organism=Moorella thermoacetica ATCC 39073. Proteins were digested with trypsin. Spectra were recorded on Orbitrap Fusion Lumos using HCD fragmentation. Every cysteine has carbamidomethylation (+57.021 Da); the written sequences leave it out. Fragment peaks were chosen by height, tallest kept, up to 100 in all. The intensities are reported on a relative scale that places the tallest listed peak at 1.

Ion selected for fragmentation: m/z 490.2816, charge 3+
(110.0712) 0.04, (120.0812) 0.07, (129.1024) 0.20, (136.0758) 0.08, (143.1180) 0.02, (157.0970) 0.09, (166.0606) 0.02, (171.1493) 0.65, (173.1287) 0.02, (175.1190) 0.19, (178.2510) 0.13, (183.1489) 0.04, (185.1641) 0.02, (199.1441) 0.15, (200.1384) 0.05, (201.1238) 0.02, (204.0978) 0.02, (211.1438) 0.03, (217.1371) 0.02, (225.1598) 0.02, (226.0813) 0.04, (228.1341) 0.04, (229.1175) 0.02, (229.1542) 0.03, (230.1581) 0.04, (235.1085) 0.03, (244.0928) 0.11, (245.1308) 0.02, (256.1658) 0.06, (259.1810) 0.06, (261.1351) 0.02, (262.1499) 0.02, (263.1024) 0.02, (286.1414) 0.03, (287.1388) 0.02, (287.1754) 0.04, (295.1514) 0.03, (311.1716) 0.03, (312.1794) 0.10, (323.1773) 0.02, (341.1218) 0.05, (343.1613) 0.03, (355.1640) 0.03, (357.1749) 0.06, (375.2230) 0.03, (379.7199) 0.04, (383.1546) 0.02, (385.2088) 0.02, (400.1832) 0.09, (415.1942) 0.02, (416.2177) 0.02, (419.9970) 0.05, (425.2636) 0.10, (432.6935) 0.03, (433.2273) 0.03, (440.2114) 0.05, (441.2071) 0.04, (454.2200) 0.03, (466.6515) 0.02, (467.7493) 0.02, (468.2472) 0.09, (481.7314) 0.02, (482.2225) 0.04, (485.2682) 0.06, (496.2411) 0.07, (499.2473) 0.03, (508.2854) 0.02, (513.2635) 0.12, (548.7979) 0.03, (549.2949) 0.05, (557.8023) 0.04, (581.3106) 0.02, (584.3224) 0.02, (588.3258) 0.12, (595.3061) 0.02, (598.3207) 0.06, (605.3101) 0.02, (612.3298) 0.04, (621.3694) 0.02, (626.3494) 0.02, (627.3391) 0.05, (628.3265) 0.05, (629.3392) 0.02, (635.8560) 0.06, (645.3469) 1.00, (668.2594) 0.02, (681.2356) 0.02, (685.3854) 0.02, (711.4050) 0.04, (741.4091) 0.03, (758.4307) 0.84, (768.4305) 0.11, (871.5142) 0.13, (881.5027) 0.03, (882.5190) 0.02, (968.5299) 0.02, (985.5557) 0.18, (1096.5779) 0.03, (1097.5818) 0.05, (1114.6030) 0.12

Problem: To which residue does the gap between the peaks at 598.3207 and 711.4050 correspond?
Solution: They sit 113.0843 apart, and that matches leucine or isoleucine (L/I) (residue mass 113.0841).

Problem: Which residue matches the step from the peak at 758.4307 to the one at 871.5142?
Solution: The two peaks differ by 113.0835; this matches leucine or isoleucine (L/I), residue mass 113.0841.

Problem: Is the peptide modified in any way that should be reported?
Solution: No reportable modification.

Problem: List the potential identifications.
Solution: VVGVENIIGYLHR (confidence 99%)

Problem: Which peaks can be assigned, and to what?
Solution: y5 at 645.3469 | y6 at 758.4307 | a2 at 171.1493 | VG-CO internal at 129.1024 | y1 at 175.1190 | y8 at 985.5557 | b2 at 199.1441 | y7 at 871.5142 | y4 at 588.3258 | y9 at 1114.6030 | EN internal at 244.0928 | y3 at 425.2636 | y2 at 312.1794 | VG internal at 157.0970 | GVEN internal at 400.1832 | immonium Y at 136.0758 | b3 at 256.1658 | y11++ at 635.8560 | b6 at 598.3207 | ENI internal at 357.1749 | y9-NH3 at 1097.5818 | y5-NH3 at 628.3265 | y11-NH3++ at 627.3391 | NI-CO internal at 200.1384 | y9-NH3++ at 549.2949 | b7 at 711.4050 | NI internal at 228.1341 | EN-H2O internal at 226.0813 | y9++ at 557.8023 | immonium H at 110.0712 | y6++ at 379.7199 | VEN internal at 343.1613 | y6-NH3 at 741.4091 | GVE internal at 286.1414 | y9-H2O++ at 548.7979 | y2-NH3 at 295.1514 | b9 at 881.5027 | y5++ at 323.1773 | VE internal at 229.1175 | y12++ at 685.3854 | VE-CO internal at 201.1238 | y8-NH3 at 968.5299 | VGVE internal at 385.2088

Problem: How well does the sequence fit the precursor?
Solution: From the calculated m/z, 490.2805, an error of +2.2 ppm follows.